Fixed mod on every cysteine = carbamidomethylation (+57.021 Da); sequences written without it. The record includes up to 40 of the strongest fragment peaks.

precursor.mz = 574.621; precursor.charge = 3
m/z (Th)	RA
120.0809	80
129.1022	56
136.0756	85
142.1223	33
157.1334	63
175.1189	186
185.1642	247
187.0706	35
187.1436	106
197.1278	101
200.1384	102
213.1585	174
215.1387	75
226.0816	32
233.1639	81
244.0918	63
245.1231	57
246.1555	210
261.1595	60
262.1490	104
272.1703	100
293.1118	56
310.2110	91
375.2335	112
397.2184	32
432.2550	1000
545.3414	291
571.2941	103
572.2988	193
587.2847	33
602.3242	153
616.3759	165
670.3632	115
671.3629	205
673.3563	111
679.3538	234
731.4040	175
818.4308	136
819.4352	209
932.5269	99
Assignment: LVENMSSGTADALGLSR isolated at M+1
Reliability: 90%
Other possibilities: n/a
Elemental formula: C70H121N21O27S
Calculated monoisotopic mass: 1719.8461 Da
Cleavages seen: 9 of 16
Source protein: PRKCA-binding protein (PICK1, Q9NRD5)
Protein positions: 125-141
Taxon: Homo sapiens
Precursor neutral mass: 1720.841 Da (M+1 peak)
Residues the ladder does not order: L1-V2, E3-M5, S6-A10
Labelled peaks: y1 175.1189, a2 185.1642, AD internal 187.0706, b2 213.1585, EN-H2O internal 226.0816, EN internal 244.0918, y2-NH3 245.1231, y2 262.1490, y3 375.2335, y4 432.2550, y5 545.3414, b5 587.2847, y6 616.3759, y7 731.4040

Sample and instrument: The analysed material came from Homo sapiens. Proteins were cut into peptides with trypsin. Precursors were fragmented using HCD.